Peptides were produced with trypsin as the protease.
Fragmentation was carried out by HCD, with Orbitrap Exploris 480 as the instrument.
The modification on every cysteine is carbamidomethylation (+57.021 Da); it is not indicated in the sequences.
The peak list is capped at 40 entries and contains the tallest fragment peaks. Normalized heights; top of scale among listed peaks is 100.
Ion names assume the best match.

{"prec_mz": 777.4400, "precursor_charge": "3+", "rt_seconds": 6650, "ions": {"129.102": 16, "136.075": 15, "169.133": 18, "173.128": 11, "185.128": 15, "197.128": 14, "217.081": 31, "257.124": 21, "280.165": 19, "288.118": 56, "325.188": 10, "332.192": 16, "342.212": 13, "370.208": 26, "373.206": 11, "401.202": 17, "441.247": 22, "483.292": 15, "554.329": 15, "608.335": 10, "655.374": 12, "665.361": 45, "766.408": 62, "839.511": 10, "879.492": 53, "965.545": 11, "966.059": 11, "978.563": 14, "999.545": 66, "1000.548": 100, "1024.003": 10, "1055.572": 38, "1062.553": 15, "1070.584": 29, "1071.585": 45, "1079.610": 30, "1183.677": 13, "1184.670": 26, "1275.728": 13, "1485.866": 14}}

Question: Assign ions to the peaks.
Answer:
332.192 y4
608.335 y6
665.361 y7
766.408 y8
879.492 y9
978.563 y10
1079.610 y11
1275.728 y13
1485.866 y15
965.545 y19^2
217.081 b2
288.118 b3
401.202 b4
1055.572 b10
129.102 y1-H2O
373.206 a4
169.133 internal PV-CO
185.128 internal AI
197.128 internal PV
136.075 immonium Y

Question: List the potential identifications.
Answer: TDAISTQKPIPVTVLTGYLGAGK
Est. probability: 99%
Other contenders: none
Probably co-isolated: GGAALLAPEAVDVLTR [z=2] - b4 257.124, b5 370.208, b6 483.292, b7 554.329, y9 999.545, y10 1070.584